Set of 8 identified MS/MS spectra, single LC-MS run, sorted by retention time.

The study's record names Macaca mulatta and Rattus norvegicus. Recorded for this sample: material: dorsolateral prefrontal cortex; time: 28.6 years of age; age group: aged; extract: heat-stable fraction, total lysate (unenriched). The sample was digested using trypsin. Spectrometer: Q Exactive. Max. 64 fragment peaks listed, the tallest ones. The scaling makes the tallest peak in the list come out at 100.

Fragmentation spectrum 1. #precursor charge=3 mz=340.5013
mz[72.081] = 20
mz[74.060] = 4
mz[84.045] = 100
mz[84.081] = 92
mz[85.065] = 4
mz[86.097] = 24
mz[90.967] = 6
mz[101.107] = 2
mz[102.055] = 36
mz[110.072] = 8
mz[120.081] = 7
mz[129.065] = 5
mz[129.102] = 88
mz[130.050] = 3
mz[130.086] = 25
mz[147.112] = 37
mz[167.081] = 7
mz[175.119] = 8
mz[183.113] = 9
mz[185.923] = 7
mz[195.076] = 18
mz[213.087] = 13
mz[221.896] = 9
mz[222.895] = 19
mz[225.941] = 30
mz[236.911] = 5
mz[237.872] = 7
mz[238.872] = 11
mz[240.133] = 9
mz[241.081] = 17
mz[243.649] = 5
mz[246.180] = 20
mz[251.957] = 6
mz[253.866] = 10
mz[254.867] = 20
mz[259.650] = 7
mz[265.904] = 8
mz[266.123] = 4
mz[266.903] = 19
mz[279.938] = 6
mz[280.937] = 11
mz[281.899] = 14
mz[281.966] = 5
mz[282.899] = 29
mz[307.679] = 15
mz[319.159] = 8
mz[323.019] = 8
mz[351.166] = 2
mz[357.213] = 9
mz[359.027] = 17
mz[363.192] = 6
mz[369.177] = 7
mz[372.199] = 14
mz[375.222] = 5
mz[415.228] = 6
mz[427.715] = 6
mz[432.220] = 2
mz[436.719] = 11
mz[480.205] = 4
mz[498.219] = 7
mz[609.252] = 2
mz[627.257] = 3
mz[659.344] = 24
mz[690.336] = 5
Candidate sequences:
1) EEEEKEVK (prob. 90%)
PTMs: none | Formula: C42H70N10O19 | Share of listed intensity explained: 53% | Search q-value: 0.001 | Precursor neutral mass: 1018.482 Da
Peaks accounted for:
mz[72.081] = 20 imm V
mz[74.060] = 4 y1++
mz[84.045] = 100 imm E-H2O
mz[84.081] = 92 imm K-NH3
mz[85.065] = 4 ?
mz[86.097] = 24 ?
mz[90.967] = 6 ?
mz[101.107] = 2 imm K
mz[102.055] = 36 a1
mz[110.072] = 8 ?
mz[120.081] = 7 ?
mz[129.065] = 5 ?
mz[129.102] = 88 y1-H2O
mz[130.050] = 3 ?
mz[130.086] = 25 y1-NH3
mz[147.112] = 37 y1
mz[167.081] = 7 ?
mz[175.119] = 8 ?
mz[183.113] = 9 ?
mz[185.923] = 7 ?
mz[195.076] = 18 ?
mz[213.087] = 13 ?
mz[221.896] = 9 ?
mz[222.895] = 19 ?
mz[225.941] = 30 ?
mz[236.911] = 5 ?
mz[237.872] = 7 ?
mz[238.872] = 11 ?
mz[240.133] = 9 ?
mz[241.081] = 17 b2-H2O
mz[243.649] = 5 y4-NH3++
mz[246.180] = 20 y2
mz[251.957] = 6 ?
mz[253.866] = 10 ?
mz[254.867] = 20 ?
mz[259.650] = 7 ?
mz[265.904] = 8 ?
mz[266.123] = 4 ?
mz[266.903] = 19 ?
mz[279.938] = 6 ?
mz[280.937] = 11 ?
mz[281.899] = 14 ?
mz[281.966] = 5 ?
mz[282.899] = 29 ?
mz[307.679] = 15 y5-H2O++
mz[319.159] = 8 ?
mz[323.019] = 8 ?
mz[351.166] = 2 ?
mz[357.213] = 9 y3-H2O
mz[359.027] = 17 ?
mz[363.192] = 6 ?
mz[369.177] = 7 ?
mz[372.199] = 14 y6-H2O++
mz[375.222] = 5 y3
mz[415.228] = 6 ?
mz[427.715] = 6 ?
mz[432.220] = 2 ?
mz[436.719] = 11 y7-H2O++
mz[480.205] = 4 ?
mz[498.219] = 7 ?
mz[609.252] = 2 ?
mz[627.257] = 3 b5-H2O
mz[659.344] = 24 ?
mz[690.336] = 5 ?

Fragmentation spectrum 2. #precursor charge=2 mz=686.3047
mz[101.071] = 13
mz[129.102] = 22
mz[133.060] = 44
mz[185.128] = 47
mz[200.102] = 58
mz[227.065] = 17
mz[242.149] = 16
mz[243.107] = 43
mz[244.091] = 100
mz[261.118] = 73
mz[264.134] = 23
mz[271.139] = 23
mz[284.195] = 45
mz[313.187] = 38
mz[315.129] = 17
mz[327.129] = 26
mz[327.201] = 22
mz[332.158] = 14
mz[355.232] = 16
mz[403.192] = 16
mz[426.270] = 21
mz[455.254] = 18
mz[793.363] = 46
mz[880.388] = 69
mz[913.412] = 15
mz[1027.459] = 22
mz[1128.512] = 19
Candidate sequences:
1) DQTFSGGTSQDTK (prob. 90%)
PTMs: none | Formula: C55H86N16O25 | Share of listed intensity explained: 38% | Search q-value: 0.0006 | Protein's organism: Macaca mulatta | Precursor neutral mass: 1370.595 Da
Peaks accounted for:
mz[101.071] = 13 imm Q
mz[129.102] = 22 y1-H2O
mz[133.060] = 44 ?
mz[185.128] = 47 ?
mz[200.102] = 58 ?
mz[227.065] = 17 b2-NH3
mz[242.149] = 16 ?
mz[243.107] = 43 ?
mz[244.091] = 100 b2
mz[261.118] = 73 ?
mz[264.134] = 23 ?
mz[271.139] = 23 ?
mz[284.195] = 45 ?
mz[313.187] = 38 ?
mz[315.129] = 17 ?
mz[327.129] = 26 b3-H2O
mz[327.201] = 22 ?
mz[332.158] = 14 ?
mz[355.232] = 16 ?
mz[403.192] = 16 ?
mz[426.270] = 21 ?
mz[455.254] = 18 ?
mz[793.363] = 46 y8
mz[880.388] = 69 y9
mz[913.412] = 15 ?
mz[1027.459] = 22 y10
mz[1128.512] = 19 y11

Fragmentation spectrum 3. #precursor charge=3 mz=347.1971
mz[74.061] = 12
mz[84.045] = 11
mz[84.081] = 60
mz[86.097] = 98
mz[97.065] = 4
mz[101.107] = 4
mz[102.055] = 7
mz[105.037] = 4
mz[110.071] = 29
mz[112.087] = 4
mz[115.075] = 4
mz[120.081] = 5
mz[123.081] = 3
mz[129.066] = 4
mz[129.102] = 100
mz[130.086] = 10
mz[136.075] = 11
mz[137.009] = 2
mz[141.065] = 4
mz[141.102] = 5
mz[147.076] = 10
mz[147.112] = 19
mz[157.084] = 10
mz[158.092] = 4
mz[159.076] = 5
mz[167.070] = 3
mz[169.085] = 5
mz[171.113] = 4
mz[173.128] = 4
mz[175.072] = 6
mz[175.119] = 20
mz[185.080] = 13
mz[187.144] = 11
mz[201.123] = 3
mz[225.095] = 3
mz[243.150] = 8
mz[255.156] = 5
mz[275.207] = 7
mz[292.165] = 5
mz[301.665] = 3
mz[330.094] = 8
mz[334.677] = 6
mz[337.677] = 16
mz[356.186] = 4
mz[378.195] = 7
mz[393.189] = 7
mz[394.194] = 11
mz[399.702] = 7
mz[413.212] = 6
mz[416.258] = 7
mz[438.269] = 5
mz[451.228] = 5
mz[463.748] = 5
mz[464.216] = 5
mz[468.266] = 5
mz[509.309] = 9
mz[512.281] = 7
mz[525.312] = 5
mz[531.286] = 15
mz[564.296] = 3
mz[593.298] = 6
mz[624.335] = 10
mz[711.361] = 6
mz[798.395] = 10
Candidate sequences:
1) LKSSDAYKK (prob. 99%)
PTMs: none | Formula: C46H78N12O15 | Share of listed intensity explained: 58% | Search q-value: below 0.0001 | Precursor neutral mass: 1038.569 Da
Peaks accounted for:
mz[74.061] = 12 y1++
mz[84.045] = 11 ?
mz[84.081] = 60 imm K-NH3
mz[86.097] = 98 imm L/I
mz[97.065] = 4 ?
mz[101.107] = 4 imm K
mz[102.055] = 7 ?
mz[105.037] = 4 ?
mz[110.071] = 29 ?
mz[112.087] = 4 ?
mz[115.075] = 4 ?
mz[120.081] = 5 ?
mz[123.081] = 3 ?
mz[129.066] = 4 ?
mz[129.102] = 100 y1-H2O
mz[130.086] = 10 y1-NH3
mz[136.075] = 11 imm Y
mz[137.009] = 2 ?
mz[141.065] = 4 ?
mz[141.102] = 5 ?
mz[147.076] = 10 ?
mz[147.112] = 19 y1
mz[157.084] = 10 ?
mz[158.092] = 4 ?
mz[159.076] = 5 ?
mz[167.070] = 3 ?
mz[169.085] = 5 ?
mz[171.113] = 4 ?
mz[173.128] = 4 ?
mz[175.072] = 6 ?
mz[175.119] = 20 ?
mz[185.080] = 13 ?
mz[187.144] = 11 ?
mz[201.123] = 3 ?
mz[225.095] = 3 ?
mz[243.150] = 8 ?
mz[255.156] = 5 y4++
mz[275.207] = 7 y2
mz[292.165] = 5 ?
mz[301.665] = 3 b6++
mz[330.094] = 8 ?
mz[334.677] = 6 ?
mz[337.677] = 16 ?
mz[356.186] = 4 y6++
mz[378.195] = 7 ?
mz[393.189] = 7 ?
mz[394.194] = 11 ?
mz[399.702] = 7 y7++
mz[413.212] = 6 ?
mz[416.258] = 7 b4
mz[438.269] = 5 y3
mz[451.228] = 5 ?
mz[463.748] = 5 y8++
mz[464.216] = 5 ?
mz[468.266] = 5 ?
mz[509.309] = 9 y4
mz[512.281] = 7 ?
mz[525.312] = 5 ?
mz[531.286] = 15 b5
mz[564.296] = 3 ?
mz[593.298] = 6 ?
mz[624.335] = 10 y5
mz[711.361] = 6 y6
mz[798.395] = 10 y7

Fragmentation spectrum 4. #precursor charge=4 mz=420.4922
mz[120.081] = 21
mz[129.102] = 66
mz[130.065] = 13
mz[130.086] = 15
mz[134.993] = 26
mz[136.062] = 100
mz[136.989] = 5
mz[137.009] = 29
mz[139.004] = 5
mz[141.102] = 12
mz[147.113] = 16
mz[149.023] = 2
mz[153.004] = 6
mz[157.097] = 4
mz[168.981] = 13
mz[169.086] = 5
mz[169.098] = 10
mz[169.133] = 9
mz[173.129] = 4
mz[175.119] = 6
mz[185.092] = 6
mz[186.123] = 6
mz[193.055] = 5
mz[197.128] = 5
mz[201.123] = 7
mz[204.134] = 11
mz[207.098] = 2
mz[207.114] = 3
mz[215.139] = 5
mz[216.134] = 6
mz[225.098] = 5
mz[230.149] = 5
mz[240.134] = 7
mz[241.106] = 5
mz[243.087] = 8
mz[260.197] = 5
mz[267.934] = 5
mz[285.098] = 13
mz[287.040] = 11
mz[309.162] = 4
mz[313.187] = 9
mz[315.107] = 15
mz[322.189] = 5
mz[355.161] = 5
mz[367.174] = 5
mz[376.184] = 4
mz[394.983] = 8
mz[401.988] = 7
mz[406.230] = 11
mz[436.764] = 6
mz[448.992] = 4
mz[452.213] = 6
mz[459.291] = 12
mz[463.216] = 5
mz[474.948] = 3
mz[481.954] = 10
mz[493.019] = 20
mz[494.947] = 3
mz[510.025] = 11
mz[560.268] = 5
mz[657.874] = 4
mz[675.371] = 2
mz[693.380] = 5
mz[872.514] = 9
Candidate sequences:
1) VPPAADGKAPSTKPSKK (prob. 90%)
PTMs: none | Formula: C74H127N21O23 | Share of listed intensity explained: 23% | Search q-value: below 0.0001 | Protein's organism: Macaca mulatta | Precursor neutral mass: 1677.940 Da
Peaks accounted for:
mz[120.081] = 21 ?
mz[129.102] = 66 y1-H2O
mz[130.065] = 13 ?
mz[130.086] = 15 y1-NH3
mz[134.993] = 26 ?
mz[136.062] = 100 ?
mz[136.989] = 5 ?
mz[137.009] = 29 ?
mz[139.004] = 5 ?
mz[141.102] = 12 ?
mz[147.113] = 16 y1
mz[149.023] = 2 ?
mz[153.004] = 6 ?
mz[157.097] = 4 ?
mz[168.981] = 13 ?
mz[169.086] = 5 ?
mz[169.098] = 10 ?
mz[169.133] = 9 a2
mz[173.129] = 4 ?
mz[175.119] = 6 ?
mz[185.092] = 6 ?
mz[186.123] = 6 ?
mz[193.055] = 5 ?
mz[197.128] = 5 b2
mz[201.123] = 7 ?
mz[204.134] = 11 ?
mz[207.098] = 2 ?
mz[207.114] = 3 ?
mz[215.139] = 5 ?
mz[216.134] = 6 ?
mz[225.098] = 5 ?
mz[230.149] = 5 y4++
mz[240.134] = 7 ?
mz[241.106] = 5 ?
mz[243.087] = 8 ?
mz[260.197] = 5 ?
mz[267.934] = 5 ?
mz[285.098] = 13 ?
mz[287.040] = 11 ?
mz[309.162] = 4 ?
mz[313.187] = 9 ?
mz[315.107] = 15 ?
mz[322.189] = 5 ?
mz[355.161] = 5 ?
mz[367.174] = 5 ?
mz[376.184] = 4 ?
mz[394.983] = 8 ?
mz[401.988] = 7 ?
mz[406.230] = 11 ?
mz[436.764] = 6 y8++
mz[448.992] = 4 ?
mz[452.213] = 6 ?
mz[459.291] = 12 y4
mz[463.216] = 5 ?
mz[474.948] = 3 ?
mz[481.954] = 10 ?
mz[493.019] = 20 ?
mz[494.947] = 3 y15+++
mz[510.025] = 11 ?
mz[560.268] = 5 ?
mz[657.874] = 4 y13++
mz[675.371] = 2 ?
mz[693.380] = 5 y14++
mz[872.514] = 9 y8

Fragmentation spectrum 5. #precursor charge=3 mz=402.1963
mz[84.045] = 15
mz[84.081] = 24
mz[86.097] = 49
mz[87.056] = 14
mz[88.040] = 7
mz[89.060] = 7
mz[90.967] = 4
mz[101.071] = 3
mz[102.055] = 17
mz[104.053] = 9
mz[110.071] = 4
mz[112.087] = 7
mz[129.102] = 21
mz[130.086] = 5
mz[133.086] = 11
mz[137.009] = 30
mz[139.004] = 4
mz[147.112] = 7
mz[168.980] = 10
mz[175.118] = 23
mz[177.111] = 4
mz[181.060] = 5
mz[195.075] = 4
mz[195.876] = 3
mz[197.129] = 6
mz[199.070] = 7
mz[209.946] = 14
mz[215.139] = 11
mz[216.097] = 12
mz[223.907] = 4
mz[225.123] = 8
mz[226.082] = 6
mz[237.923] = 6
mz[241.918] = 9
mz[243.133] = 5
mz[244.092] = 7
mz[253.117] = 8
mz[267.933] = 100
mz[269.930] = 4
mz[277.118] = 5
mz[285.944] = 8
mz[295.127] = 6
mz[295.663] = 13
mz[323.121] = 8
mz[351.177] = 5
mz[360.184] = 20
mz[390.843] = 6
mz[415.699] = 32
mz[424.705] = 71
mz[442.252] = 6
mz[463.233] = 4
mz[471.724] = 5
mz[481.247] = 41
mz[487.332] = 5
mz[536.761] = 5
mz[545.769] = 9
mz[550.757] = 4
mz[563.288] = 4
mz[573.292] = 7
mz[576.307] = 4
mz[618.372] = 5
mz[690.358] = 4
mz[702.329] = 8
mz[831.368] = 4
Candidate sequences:
1) NELEEMQRR (prob. 99%)
PTMs: none | Formula: C47H81N17O18S | Share of listed intensity explained: 52% | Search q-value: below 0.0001 | Precursor neutral mass: 1203.567 Da
Peaks accounted for:
mz[84.045] = 15 imm E-H2O
mz[84.081] = 24 ?
mz[86.097] = 49 imm L/I
mz[87.056] = 14 a1
mz[88.040] = 7 ?
mz[89.060] = 7 ?
mz[90.967] = 4 ?
mz[101.071] = 3 imm Q
mz[102.055] = 17 imm E
mz[104.053] = 9 imm M
mz[110.071] = 4 ?
mz[112.087] = 7 imm R-NH3
mz[129.102] = 21 ?
mz[130.086] = 5 ?
mz[133.086] = 11 ?
mz[137.009] = 30 ?
mz[139.004] = 4 ?
mz[147.112] = 7 ?
mz[168.980] = 10 ?
mz[175.118] = 23 y1
mz[177.111] = 4 ?
mz[181.060] = 5 ?
mz[195.075] = 4 ?
mz[195.876] = 3 ?
mz[197.129] = 6 ?
mz[199.070] = 7 ?
mz[209.946] = 14 ?
mz[215.139] = 11 internal EL-CO
mz[216.097] = 12 a2
mz[223.907] = 4 ?
mz[225.123] = 8 internal EL-H2O
mz[226.082] = 6 b2-H2O
mz[237.923] = 6 ?
mz[241.918] = 9 ?
mz[243.133] = 5 internal EL
mz[244.092] = 7 b2
mz[253.117] = 8 ?
mz[267.933] = 100 ?
mz[269.930] = 4 ?
mz[277.118] = 5 ?
mz[285.944] = 8 ?
mz[295.127] = 6 ?
mz[295.663] = 13 y4++
mz[323.121] = 8 ?
mz[351.177] = 5 y5-H2O++
mz[360.184] = 20 y5++
mz[390.843] = 6 ?
mz[415.699] = 32 y6-H2O++
mz[424.705] = 71 y6++
mz[442.252] = 6 y3-NH3
mz[463.233] = 4 ?
mz[471.724] = 5 ?
mz[481.247] = 41 y7++
mz[487.332] = 5 ?
mz[536.761] = 5 y8-H2O++
mz[545.769] = 9 y8++
mz[550.757] = 4 ?
mz[563.288] = 4 ?
mz[573.292] = 7 y4-NH3
mz[576.307] = 4 ?
mz[618.372] = 5 ?
mz[690.358] = 4 ?
mz[702.329] = 8 y5-NH3
mz[831.368] = 4 y6-NH3

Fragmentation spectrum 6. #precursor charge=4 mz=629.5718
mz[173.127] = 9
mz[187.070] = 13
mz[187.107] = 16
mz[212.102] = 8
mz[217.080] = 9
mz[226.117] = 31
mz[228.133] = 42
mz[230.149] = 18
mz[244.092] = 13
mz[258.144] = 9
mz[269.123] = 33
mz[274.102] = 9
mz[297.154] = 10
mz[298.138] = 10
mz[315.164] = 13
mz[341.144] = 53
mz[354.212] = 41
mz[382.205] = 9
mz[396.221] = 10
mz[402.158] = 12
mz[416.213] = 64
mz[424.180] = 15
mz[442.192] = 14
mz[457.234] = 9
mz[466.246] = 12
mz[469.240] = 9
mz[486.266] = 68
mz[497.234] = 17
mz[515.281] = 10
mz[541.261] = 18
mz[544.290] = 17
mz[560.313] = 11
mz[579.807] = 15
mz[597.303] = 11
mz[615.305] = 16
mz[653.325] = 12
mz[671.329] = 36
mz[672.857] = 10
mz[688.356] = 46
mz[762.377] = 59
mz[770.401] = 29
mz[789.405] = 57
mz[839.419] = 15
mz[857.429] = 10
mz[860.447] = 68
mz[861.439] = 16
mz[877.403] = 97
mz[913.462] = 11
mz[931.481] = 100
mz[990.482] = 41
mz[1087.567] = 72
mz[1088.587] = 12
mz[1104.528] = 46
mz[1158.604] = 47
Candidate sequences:
1) TKPQDTVSAGGESVAGVAATSGKPGDK (prob. 99%)
PTMs: none | Formula: C104H175N31O41 | Share of listed intensity explained: 64% | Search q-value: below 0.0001 | Precursor neutral mass: 2514.258 Da
Peaks accounted for:
mz[173.127] = 9 ?
mz[187.070] = 13 internal GE
mz[187.107] = 16 internal VS
mz[212.102] = 8 ?
mz[217.080] = 9 internal DT
mz[226.117] = 31 internal PQ
mz[228.133] = 42 b4++
mz[230.149] = 18 b2
mz[244.092] = 13 internal QD
mz[258.144] = 9 internal VSA
mz[269.123] = 33 ?
mz[274.102] = 9 internal GES
mz[297.154] = 10 ?
mz[298.138] = 10 ?
mz[315.164] = 13 internal VSAG
mz[341.144] = 53 internal PQD
mz[354.212] = 41 internal KPQ
mz[382.205] = 9 ?
mz[396.221] = 10 ?
mz[402.158] = 12 ?
mz[416.213] = 64 y4
mz[424.180] = 15 ?
mz[442.192] = 14 internal PQDT
mz[457.234] = 9 y10-H2O++
mz[466.246] = 12 y10++
mz[469.240] = 9 internal KPQD
mz[486.266] = 68 ?
mz[497.234] = 17 ?
mz[515.281] = 10 ?
mz[541.261] = 18 internal PQDTV
mz[544.290] = 17 y12++
mz[560.313] = 11 ?
mz[579.807] = 15 y13++
mz[597.303] = 11 ?
mz[615.305] = 16 ?
mz[653.325] = 12 b6-H2O
mz[671.329] = 36 b6
mz[672.857] = 10 y15++
mz[688.356] = 46 y7
mz[762.377] = 59 ?
mz[770.401] = 29 b7
mz[789.405] = 57 y8
mz[839.419] = 15 b8-H2O
mz[857.429] = 10 b8
mz[860.447] = 68 y9
mz[861.439] = 16 ?
mz[877.403] = 97 ?
mz[913.462] = 11 y10-H2O
mz[931.481] = 100 y10
mz[990.482] = 41 ?
mz[1087.567] = 72 y12
mz[1088.587] = 12 ?
mz[1104.528] = 46 ?
mz[1158.604] = 47 y13

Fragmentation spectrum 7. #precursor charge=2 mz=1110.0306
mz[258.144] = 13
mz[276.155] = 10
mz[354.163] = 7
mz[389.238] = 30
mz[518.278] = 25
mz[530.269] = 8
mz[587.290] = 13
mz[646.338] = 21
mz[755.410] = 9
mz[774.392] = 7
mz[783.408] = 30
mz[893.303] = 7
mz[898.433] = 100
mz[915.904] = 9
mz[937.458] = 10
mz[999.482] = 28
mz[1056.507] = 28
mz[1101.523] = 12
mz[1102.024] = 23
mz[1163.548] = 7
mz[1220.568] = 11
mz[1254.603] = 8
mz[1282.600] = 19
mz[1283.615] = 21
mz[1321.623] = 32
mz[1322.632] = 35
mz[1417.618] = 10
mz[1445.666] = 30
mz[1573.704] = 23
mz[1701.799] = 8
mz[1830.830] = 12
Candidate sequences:
1) RQTSGGPVDTGPEYQQELEK (prob. 99%)
PTMs: none | Formula: C93H147N27O36 | Share of listed intensity explained: 92% | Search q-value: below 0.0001 | Precursor neutral mass: 2218.047 Da
Peaks accounted for:
mz[258.144] = 13 y2-H2O
mz[276.155] = 10 y2
mz[354.163] = 7 ?
mz[389.238] = 30 y3
mz[518.278] = 25 y4
mz[530.269] = 8 b5
mz[587.290] = 13 b6
mz[646.338] = 21 y5
mz[755.410] = 9 a8
mz[774.392] = 7 y6
mz[783.408] = 30 b8
mz[893.303] = 7 ?
mz[898.433] = 100 b9
mz[915.904] = 9 b17++
mz[937.458] = 10 y7
mz[999.482] = 28 b10
mz[1056.507] = 28 b11
mz[1101.523] = 12 prec-NH3++
mz[1102.024] = 23 prec-NH3++ 13C
mz[1163.548] = 7 y9
mz[1220.568] = 11 y10
mz[1254.603] = 8 a13
mz[1282.600] = 19 b13
mz[1283.615] = 21 ?
mz[1321.623] = 32 y11
mz[1322.632] = 35 y11 13C
mz[1417.618] = 10 ?
mz[1445.666] = 30 b14
mz[1573.704] = 23 b15
mz[1701.799] = 8 b16
mz[1830.830] = 12 b17

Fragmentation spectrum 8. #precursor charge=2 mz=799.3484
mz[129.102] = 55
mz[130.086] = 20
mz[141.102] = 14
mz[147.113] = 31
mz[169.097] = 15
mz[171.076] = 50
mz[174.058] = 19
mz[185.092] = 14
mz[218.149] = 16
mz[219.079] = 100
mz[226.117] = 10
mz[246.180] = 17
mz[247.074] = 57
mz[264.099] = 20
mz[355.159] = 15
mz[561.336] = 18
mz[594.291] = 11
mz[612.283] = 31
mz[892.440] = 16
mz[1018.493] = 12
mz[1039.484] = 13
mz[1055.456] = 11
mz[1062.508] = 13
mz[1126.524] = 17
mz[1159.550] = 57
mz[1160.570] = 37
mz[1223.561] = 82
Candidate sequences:
1) DMQPSM(+15.99)ESDMALVK (prob. 98%)
PTMs: oxidation on M6 | Formula: C64H108N16O25S3 | Share of listed intensity explained: 62% | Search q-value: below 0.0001 | Precursor neutral mass: 1596.682 Da
Peaks accounted for:
mz[129.102] = 55 y1-H2O
mz[130.086] = 20 y1-NH3
mz[141.102] = 14 ?
mz[147.113] = 31 y1
mz[169.097] = 15 ?
mz[171.076] = 50 ?
mz[174.058] = 19 ?
mz[185.092] = 14 internal PS
mz[218.149] = 16 ?
mz[219.079] = 100 a2
mz[226.117] = 10 internal QP
mz[246.180] = 17 y2
mz[247.074] = 57 b2
mz[264.099] = 20 ?
mz[355.159] = 15 ?
mz[561.336] = 18 y5
mz[594.291] = 11 ?
mz[612.283] = 31 y11++
mz[892.440] = 16 y8
mz[1018.493] = 12 ?
mz[1039.484] = 13 y9
mz[1055.456] = 11 ?
mz[1062.508] = 13 y10-CH4SO
mz[1126.524] = 17 ?
mz[1159.550] = 57 ?
mz[1160.570] = 37 ?
mz[1223.561] = 82 y11